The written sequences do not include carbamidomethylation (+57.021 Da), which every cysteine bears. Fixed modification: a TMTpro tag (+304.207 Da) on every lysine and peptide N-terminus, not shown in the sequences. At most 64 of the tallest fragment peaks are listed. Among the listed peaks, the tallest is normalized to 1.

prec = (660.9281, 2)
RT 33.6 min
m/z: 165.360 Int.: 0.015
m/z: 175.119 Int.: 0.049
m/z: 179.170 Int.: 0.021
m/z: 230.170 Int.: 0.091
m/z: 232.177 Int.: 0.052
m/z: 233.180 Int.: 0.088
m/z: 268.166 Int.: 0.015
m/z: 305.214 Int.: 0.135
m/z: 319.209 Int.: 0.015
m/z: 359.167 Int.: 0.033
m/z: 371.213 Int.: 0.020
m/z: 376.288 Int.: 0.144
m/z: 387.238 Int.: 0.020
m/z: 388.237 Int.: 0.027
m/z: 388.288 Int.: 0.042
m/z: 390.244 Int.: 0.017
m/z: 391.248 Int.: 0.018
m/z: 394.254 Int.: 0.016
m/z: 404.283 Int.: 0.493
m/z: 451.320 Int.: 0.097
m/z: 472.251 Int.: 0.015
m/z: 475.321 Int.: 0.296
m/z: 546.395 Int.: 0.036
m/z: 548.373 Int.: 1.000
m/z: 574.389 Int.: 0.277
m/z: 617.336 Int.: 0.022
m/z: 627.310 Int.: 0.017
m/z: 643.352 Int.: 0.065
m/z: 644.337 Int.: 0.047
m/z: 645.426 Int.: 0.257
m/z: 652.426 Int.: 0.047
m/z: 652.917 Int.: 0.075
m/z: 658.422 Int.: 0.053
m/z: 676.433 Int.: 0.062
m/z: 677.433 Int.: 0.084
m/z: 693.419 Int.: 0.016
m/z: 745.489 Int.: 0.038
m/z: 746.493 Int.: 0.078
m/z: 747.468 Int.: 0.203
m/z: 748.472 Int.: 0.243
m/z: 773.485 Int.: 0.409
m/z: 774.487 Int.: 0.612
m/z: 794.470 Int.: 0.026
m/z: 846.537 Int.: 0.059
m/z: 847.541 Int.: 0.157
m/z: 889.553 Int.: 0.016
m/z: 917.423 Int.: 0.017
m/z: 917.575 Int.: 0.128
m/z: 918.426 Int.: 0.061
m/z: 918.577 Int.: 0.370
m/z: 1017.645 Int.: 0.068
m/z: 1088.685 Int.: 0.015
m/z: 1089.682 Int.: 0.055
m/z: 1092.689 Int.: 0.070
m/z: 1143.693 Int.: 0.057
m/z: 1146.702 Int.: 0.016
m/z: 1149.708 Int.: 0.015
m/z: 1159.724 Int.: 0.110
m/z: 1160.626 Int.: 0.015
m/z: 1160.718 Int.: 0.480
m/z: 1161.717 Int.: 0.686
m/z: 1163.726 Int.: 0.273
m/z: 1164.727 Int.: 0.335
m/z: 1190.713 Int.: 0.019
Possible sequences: {"VAVAQPK": "high"}
PTMs: only the fixed ones | Molecular formula: C48[13C]14H107N11[15N]4O15 | Cleavages seen: 6 of 6 | Source protein: Electrogenic aspartate/glutamate antiporter SLC25A12, mitochondrial (Slc25a12, Q8BH59) | Observed mass: 1319.842 Da | Specificity: one end was not made by the enzyme
Fragment annotation:
305.214 → intact tag
376.288 → a1
404.283 → b1
451.320 → y1
475.321 → b2
546.395 → a3
548.373 → y2
574.389 → b3
645.426 → b4
658.422 → y3-H2O
676.433 → y3
745.489 → a5
747.468 → y4
773.485 → b5
846.537 → y5
917.575 → y6

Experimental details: The origin of the sample is Mus musculus. Recorded for this sample: extract: streptavidin-enriched biotinylated proteins; fraction: fraction 8. Digestion was done with trypsin. Fragmentation method: HCD.